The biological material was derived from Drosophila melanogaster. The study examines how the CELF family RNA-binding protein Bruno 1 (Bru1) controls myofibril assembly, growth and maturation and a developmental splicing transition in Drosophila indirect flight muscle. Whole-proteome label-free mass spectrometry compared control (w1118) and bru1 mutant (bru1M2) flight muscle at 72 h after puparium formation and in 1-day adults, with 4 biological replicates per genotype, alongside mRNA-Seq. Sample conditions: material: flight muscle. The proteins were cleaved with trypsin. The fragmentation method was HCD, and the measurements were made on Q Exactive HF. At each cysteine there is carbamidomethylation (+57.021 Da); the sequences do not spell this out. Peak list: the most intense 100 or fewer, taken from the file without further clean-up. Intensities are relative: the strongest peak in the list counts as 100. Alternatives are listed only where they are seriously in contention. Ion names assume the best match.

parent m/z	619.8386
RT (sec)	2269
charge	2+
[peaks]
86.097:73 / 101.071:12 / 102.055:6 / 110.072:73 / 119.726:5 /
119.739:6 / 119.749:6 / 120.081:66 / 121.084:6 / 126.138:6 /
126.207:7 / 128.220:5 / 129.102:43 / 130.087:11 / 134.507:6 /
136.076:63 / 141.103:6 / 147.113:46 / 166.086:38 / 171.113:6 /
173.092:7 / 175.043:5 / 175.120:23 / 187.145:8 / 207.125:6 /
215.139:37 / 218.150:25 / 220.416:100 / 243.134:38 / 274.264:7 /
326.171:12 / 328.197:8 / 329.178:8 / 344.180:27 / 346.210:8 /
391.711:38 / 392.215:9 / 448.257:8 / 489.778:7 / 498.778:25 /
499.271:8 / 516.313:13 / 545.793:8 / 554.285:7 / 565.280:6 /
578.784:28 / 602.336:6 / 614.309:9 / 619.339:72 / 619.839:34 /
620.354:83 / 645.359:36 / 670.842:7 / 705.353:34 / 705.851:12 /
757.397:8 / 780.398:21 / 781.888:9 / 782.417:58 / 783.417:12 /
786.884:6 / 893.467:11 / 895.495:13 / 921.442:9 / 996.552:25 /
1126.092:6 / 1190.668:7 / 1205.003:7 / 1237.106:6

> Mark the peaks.
ion	m/z
y(1) +K	147.113
y(2) +A	218.150
y(3) +Q	346.210
y(5) +GI	516.313
y(6) +E	645.359
y(7) +H	782.417
y(7)^2	391.711
y(8) +L	895.495
y(8)^2	448.257
y(9) +T	996.552
y(9)^2	498.778
b(2) +LE	243.134
b(3) +T	344.180
b(7)	780.398
b(8) +I	893.467
y(1)-18	129.102
y(1)-17	130.087
y(3)-18	328.197
y(3)-17	329.178
y(9)-18^2	489.778
y(10)-18^2	554.285
b(3)-18	326.171
b(6)-18	705.353
a(2)	215.139
precursor^2	619.839
int(GI)	171.113
Imm-L/I	86.097
Imm-Q	101.071
Imm-E	102.055
Imm-H	110.072
y(7)^2 13C	392.215
y(7) 13C	783.417

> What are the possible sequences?
LETLHEGIQAK - 0.99